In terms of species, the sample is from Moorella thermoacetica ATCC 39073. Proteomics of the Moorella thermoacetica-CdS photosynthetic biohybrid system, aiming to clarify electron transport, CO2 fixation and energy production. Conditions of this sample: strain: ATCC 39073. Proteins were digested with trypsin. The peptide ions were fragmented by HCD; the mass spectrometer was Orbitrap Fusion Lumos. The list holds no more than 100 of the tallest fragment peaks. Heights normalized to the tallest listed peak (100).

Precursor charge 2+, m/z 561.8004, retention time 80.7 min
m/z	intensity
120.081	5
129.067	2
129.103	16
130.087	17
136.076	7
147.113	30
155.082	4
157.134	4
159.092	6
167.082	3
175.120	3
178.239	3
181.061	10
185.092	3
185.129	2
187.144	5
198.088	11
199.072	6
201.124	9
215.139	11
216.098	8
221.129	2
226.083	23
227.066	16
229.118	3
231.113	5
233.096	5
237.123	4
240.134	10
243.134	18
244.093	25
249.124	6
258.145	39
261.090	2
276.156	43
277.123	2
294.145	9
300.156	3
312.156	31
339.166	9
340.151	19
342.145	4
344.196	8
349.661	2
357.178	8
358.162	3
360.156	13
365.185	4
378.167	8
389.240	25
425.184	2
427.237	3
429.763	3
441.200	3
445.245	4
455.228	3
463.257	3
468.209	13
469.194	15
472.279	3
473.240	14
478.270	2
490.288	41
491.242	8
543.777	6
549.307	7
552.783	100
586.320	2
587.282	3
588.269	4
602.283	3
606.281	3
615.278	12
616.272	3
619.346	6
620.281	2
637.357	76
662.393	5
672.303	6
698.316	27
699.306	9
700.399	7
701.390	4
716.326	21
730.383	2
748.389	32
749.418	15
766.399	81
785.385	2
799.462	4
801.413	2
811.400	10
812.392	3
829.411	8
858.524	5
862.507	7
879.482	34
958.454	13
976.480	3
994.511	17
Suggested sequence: EMLSLALSMK
Conf.: secure, 99%
Could also be: -
Elemental formula: C48H87N11O15S2; Monoisotopic mass: 1121.5825 Da; Precursor mass error: +3.4 ppm; Matched intensity: 10%; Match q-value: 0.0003; Order taken from the database: E1-M2, S8-M9
Explained peaks: y1 (147.113) | y3 (365.185) | y4 (478.270) | y5 (549.307) | y6 (662.393) | y7 (749.418) | y8 (862.507) | b2 (261.090) | b9 (976.480) | y1-H2O (129.103) | y1-NH3 (130.087) | a2 (233.096)